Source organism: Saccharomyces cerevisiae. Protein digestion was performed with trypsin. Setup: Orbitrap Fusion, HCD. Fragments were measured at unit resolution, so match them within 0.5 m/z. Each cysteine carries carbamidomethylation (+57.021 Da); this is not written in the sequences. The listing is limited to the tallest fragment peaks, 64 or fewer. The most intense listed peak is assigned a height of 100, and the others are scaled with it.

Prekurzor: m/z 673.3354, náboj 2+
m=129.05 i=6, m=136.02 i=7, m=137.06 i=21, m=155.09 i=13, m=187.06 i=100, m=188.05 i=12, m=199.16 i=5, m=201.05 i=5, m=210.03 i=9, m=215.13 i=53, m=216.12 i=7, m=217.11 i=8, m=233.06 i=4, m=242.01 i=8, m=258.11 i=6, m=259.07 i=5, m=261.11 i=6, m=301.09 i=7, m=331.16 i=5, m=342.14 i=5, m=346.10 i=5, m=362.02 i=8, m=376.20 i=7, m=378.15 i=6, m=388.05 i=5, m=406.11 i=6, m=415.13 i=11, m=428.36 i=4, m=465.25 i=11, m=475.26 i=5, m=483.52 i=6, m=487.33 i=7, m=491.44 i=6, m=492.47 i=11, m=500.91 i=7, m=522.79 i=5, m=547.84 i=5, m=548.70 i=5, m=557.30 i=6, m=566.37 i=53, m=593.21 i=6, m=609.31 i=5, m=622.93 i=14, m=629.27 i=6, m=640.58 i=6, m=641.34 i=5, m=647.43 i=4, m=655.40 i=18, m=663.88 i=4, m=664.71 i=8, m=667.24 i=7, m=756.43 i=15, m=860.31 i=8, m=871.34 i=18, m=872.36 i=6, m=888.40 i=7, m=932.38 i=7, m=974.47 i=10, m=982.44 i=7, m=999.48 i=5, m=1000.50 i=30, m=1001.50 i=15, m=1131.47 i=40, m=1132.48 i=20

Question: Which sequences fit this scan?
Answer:
- TLMEDYQSSK[Label:13C(6)15N(2)]K[Label:13C(6)15N(2)]: almost certain

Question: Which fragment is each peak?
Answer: 136.02 is imm(Y); 137.06 is y1-H2O; 155.09 is y1; 187.06 is a2; 215.13 is b2; 346.10 is b3; 378.15 is y3; 465.25 is y4; 475.26 is b4; 500.91 is y8²⁺; 566.37 is y9²⁺; 622.93 is y10²⁺; 756.43 is y6; 871.34 is y7; 872.36 is y7+i; 982.44 is y8-H2O; 1000.50 is y8; 1001.50 is y8+i; 1131.47 is y9; 1132.48 is y9+i